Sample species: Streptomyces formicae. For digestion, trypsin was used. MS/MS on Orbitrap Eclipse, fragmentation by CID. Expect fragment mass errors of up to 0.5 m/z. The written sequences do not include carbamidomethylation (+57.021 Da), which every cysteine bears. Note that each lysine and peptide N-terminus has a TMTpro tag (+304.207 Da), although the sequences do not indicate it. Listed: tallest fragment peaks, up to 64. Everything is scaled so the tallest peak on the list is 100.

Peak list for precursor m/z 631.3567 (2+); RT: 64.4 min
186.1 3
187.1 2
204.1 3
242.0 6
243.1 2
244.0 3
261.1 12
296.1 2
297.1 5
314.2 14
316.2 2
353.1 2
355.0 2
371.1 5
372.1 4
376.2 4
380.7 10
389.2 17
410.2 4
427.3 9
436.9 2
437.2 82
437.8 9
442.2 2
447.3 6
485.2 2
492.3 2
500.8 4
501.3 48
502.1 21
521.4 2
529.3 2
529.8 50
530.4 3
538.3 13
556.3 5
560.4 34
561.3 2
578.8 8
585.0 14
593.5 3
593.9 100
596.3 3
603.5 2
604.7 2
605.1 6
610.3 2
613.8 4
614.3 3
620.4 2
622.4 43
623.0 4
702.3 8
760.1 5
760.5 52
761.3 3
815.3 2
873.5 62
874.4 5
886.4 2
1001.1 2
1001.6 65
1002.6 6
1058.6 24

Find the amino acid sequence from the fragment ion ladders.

With a charge of 2+, the precursor at m/z 631.3567 amounts to 1260.699 Da as a neutral molecule.

y ions read from the C-terminal end; the starting point is water plus a proton (19.018):
y2 204.1: +185.1 = tentatively A + N, or G + Q, order unknown
y3 261.1: +57.0 = G
y4 389.2: +128.1 = Q
y ion 702.3: +313.1 = a gap (residues unknown)
y ion 886.4: +184.1 = tentatively A + L/I, or P + S, order unknown
Taking the last y ion from MH+ leaves 375.3 = A with the terminal +304.21

The b-ion series, read from the N-terminus, with a start of 1.007 (one proton):
b1 376.2: +375.2 = A with the terminal +304.21
b2 447.3: +71.1 = A
b3 560.4: +113.1 = L/I
b5 760.5: +200.1 = tentatively A + E, or L/I + S, or T + V, order unknown
b6 873.5: +113.0 = L/I
b7 1001.6: +128.1 = Q
b8 1058.6: +57.0 = G
Last b ion to MH+ minus water: 185.1 = tentatively A + N, or G + Q, order unknown

What the steps support is AAL[200.1]LQG[185.1]; they leave the rest open. L stands for leucine or isoleucine, which have the same mass.

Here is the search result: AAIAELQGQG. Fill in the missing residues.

Gap 200.1 -> AE (200.080)
Gap 185.1 -> QG (185.080)
Its calculated mass is 1260.700 Da, and the precursor gives 1260.699.

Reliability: confident
Peak assignments:
m/z 186.1: y2-H2O
m/z 204.1: y2
m/z 244.0: y3-NH3
m/z 261.1: y3
m/z 371.1: y4-H2O
m/z 376.2: b1
m/z 389.2: y4
m/z 447.3: b2
m/z 485.2: y5-NH3
m/z 560.4: b3
m/z 561.3: b3 13C
m/z 622.4: parent-H2O++
m/z 702.3: y7
m/z 760.5: b5
m/z 761.3: b5 13C
m/z 873.5: b6
m/z 874.4: b6 13C
m/z 886.4: y9
m/z 1001.6: b7
m/z 1002.6: b7 13C
m/z 1058.6: b8